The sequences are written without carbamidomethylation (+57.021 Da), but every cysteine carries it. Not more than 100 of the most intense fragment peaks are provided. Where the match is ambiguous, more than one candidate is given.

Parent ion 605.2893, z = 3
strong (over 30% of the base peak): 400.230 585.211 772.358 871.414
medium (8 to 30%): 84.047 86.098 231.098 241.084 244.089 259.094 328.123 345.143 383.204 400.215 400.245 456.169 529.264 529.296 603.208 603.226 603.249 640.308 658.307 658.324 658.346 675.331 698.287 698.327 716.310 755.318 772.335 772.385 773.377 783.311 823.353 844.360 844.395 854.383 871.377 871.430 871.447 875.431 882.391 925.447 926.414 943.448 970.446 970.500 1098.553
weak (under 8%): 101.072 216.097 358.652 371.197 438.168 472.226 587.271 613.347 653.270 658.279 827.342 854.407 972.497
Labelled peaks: 400.230 = y3 +PQR, 529.264 = y4 +E, 658.324 = y5 +E, 772.358 = y6 +N, 871.430 = y7 +V, 970.500 = y8 +V, 1098.553 = y9 +Q, 259.094 = b2 +EE, 603.226 = b5 +TNE, 716.310 = b6 +I, 844.360 = b7 +Q, 943.448 = b8 +V, 383.204 = y3-NH3, 640.308 = y5-H2O, 755.318 = y6-NH3, 854.407 = y7-NH3, 241.084 = b2-H2O, 456.169 = b4-H2O, 585.211 = b5-H2O, 698.287 = b6-H2O, 827.342 = b7-NH3, 926.414 = b8-NH3, 231.098 = a2, 216.097 = int TN, 345.143 = int ETN, 86.098 = immonium L/I, 101.072 = immonium Q
Top hit: EETNEIQVVNEEPQR 99%
Modified residues: none; Calculated monoisotopic mass: 1812.8490 Da; Share of listed intensity explained: 53%; Cleavages seen: 9 of 14; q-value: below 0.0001; Species: Homo sapiens; Residues the ladder does not order: T3-E5, P13-R15

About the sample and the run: Derived from Homo sapiens. Shotgun proteome profiling of a human induced pluripotent stem cell line using a long monolithic silica C18 column without prefractionation. Replicate injections were measured to build a protein database; no experimental comparison is designed. Digested with trypsin. Mass spectrometer used: TripleTOF 5600.